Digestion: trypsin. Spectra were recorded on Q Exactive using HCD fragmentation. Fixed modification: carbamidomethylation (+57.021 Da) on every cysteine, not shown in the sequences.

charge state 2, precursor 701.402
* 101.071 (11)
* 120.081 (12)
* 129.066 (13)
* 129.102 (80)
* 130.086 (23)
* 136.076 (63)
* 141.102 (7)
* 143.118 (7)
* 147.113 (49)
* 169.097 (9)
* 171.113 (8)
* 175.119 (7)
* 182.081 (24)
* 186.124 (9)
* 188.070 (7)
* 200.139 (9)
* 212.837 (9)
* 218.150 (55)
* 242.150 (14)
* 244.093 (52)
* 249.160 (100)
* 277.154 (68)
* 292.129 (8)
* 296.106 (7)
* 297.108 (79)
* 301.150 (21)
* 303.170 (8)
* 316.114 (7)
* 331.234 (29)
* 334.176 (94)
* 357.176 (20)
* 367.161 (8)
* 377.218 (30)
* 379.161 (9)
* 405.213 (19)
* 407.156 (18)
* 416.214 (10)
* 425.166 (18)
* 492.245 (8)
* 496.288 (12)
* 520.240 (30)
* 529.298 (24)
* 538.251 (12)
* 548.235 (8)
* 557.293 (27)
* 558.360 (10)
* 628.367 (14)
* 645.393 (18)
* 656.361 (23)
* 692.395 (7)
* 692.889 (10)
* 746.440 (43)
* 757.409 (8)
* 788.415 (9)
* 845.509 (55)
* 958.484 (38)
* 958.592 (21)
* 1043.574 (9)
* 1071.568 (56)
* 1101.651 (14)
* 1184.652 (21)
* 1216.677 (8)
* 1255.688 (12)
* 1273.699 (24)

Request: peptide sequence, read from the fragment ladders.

Since the precursor at m/z 701.402 has charge 2+, its neutral mass is 1400.789 Da.

The y ladder begins at 19.018 (water plus a proton) and is read from the C-terminus:
y1 147.113: +128.095 = K
y2 218.150: +71.037 = A
y3 331.234: +113.084 = L/I
y ion 558.360: +227.126 = a gap that may be A + R, or L/I + N, or Q + V (this step gives no order)
y ion 645.393: +87.033 = S
y ion 746.440: +101.047 = T
y ion 845.509: +99.069 = V
y ion 958.592: +113.083 = L/I
y ion 1101.651: +143.059 = E(+14.02)
y ion 1216.677: +115.026 = D
y ion 1273.699: +57.022 = G
Going from the last y ion to the whole peptide (MH+): 128.10 = K

We read the b series from the N-terminus, starting from a proton (1.007):
b2 186.124: +185.117 = a gap that may be G + K (this step gives no order)
b3 301.150: +115.026 = D
b5 557.293: +256.143 = a gap that may be K + Q (this step gives no order)
b6 656.361: +99.068 = V
b7 757.409: +101.048 = T
b ion 958.484: +201.075 = a gap that may be N + S (this step gives no order)
b ion 1071.568: +113.084 = L/I
b ion 1184.652: +113.084 = L/I
b ion 1255.688: +71.036 = A
MH+ minus water minus the last b ion: 128.10 = K

Given the precursor mass, the b ion at 958.484 and the y ion at 558.360 break bonds that are 114.04 apart: maybe N, or G + G

These steps get as far as KGDE[+14.0157]LVTS[gap 114.04]LLAK, leaving the gaps open. Read L as L or I.

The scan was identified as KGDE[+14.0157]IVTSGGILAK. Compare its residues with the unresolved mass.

114.04 = GG (calculated 114.043)
Its calculated mass is 1400.787 Da, and the precursor gives 1400.789.

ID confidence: 0.90
Marked peaks: 129.102 -> y1-H2O | 1071.568 -> b11 | 845.509 -> y9 | 218.150 -> y2 | 147.113 -> y1 | 746.440 -> y8 | 958.484 -> b10 | 331.234 -> y3 | 557.293 -> b5 | 1273.699 -> y13 | 529.298 -> a5 | 656.361 -> b6 | 130.086 -> y1-NH3 | 301.150 -> b3 | 1184.652 -> b12 | 958.592 -> y10 | 645.393 -> y7 | 628.367 -> y7-NH3 | 1101.651 -> y11 | 1255.688 -> b13 | 692.889 -> prec-NH3++ | 558.360 -> y6 | 169.097 -> b2-NH3 | 200.139 -> y2-H2O | 1043.574 -> a11 | 186.124 -> b2 | 1216.677 -> y12 | 757.409 -> b7 | 692.395 -> prec-H2O++ | 316.114 -> internal GDE[+14.0157]